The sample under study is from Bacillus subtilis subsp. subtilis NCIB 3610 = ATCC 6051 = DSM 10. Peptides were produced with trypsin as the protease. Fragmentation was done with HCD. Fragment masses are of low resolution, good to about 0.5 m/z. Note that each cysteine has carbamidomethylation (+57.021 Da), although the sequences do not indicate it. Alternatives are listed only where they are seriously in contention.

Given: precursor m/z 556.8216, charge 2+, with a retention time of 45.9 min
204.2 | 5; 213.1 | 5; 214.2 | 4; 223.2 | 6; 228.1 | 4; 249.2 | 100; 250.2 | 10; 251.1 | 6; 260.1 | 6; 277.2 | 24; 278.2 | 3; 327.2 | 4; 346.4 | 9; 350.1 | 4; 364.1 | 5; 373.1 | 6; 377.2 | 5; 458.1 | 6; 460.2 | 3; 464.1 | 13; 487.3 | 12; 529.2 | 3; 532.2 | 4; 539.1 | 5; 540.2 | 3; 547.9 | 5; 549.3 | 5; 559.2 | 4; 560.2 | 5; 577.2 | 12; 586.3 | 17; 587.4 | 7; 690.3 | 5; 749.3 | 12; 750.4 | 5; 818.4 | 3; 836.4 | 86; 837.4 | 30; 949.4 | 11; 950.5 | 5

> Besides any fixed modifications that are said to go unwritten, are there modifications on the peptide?
None.

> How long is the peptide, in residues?
Residues: 9.

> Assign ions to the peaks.
y2 +LK	260.1
y3 +I	373.1
y4 +N	487.3
y5 +V	586.3
y6 +Y	749.3
y7 +S	836.4
b2 +YL	277.2
b3 +S	364.1
y7-H2O	818.4
a2	249.2
y8 or b8-NH3	949.4
p-H2O 2+	547.9
y5 13C	587.4
y6 13C	750.4
y7 13C	837.4

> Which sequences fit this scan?
YLSYVNILK
Est. probability: 0.99
Other candidates: -